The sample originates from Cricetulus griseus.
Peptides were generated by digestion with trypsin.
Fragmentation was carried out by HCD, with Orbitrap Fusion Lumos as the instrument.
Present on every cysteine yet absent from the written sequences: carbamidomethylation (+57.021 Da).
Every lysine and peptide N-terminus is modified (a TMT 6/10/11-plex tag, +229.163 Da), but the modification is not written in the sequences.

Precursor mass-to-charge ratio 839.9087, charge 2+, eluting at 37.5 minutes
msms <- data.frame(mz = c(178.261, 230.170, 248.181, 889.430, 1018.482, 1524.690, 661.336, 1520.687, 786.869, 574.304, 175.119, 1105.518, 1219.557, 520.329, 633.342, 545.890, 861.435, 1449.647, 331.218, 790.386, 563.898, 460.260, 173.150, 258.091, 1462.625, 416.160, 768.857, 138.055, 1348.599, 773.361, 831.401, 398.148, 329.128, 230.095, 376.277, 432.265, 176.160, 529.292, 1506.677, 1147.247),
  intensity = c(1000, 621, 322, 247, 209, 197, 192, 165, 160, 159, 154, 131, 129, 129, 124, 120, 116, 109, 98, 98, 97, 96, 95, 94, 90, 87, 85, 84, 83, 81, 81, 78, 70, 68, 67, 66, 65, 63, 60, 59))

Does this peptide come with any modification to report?
No modifications to list.

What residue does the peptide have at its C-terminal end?
That is arginine (R).

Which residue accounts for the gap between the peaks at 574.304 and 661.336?
The distance between the peaks is 87.032, which fits the residue mass of serine (S), 87.032.

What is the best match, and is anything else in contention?
TENSPMPCASVTR
Assignment confidence: 0.99

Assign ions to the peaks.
{"y1": 175.119, "tag ion": 230.170, "internal PCA": 329.128, "b1": 331.218, "internal PCAS": 416.160, "a2": 432.265, "b2": 460.260, "b3": 574.304, "a4": 633.342, "b4": 661.336, "y7-NH3": 773.361, "y7": 790.386, "prec-NH3++": 831.401, "a6": 861.435, "b6": 889.430, "y9": 1018.482, "y10": 1105.518, "y11": 1219.557, "y12": 1348.599}

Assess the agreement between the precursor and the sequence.
Error +0.7 ppm vs. calculated m/z 839.9081.